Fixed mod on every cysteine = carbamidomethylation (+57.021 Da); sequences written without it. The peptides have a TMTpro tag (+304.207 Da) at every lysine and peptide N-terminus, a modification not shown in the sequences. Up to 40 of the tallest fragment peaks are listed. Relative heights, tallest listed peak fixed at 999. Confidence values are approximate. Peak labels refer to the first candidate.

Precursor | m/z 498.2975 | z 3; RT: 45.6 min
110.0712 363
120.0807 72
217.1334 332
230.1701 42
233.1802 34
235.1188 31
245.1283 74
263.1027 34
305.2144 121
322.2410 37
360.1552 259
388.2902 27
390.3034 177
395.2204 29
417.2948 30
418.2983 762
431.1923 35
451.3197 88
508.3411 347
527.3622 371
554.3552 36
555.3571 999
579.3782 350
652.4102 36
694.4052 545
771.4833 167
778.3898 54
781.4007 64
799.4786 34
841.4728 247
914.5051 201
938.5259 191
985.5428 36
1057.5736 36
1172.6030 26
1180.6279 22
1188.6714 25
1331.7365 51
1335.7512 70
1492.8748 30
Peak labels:
immonium H: 110.0712
immonium F: 120.0807
internal PF-CO: 217.1334
internal HP: 235.1188
internal PF: 245.1283
internal FD: 263.1027
intact tag: 305.2144
internal PFD: 360.1552
a1+: 390.3034
b1+: 418.2983
internal PFDA: 431.1923
y1+: 451.3197
y2+: 508.3411
a2+: 527.3622
b2+: 555.3571
y3+: 579.3782
b3+: 652.4102
y4+: 694.4052
a4+: 771.4833
b4+: 799.4786
y5+: 841.4728
b5+: 914.5051
y6+: 938.5259
b6+: 985.5428
y7-H2O+: 1057.5736
precursor+: 1492.8748
Peptide matches:
* LHPFDAGK (firm)
Formula: C57[13C]14H111N13[15N]4O17; Theoretical neutral mass: 1491.8695 Da; Precursor mass error: +0.8 ppm; Share of listed intensity explained: 92%; Bond coverage: 7 of 7; Taxon: Rattus norvegicus

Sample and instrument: Sample species: Rattus norvegicus. Sample conditions: material: hippocampus; time: aged (70 weeks old at start); tmt mix: ethanol gavage and water gavage rats; fraction: 11. Proteins were digested with trypsin. The mass spectrometer was Q Exactive HF.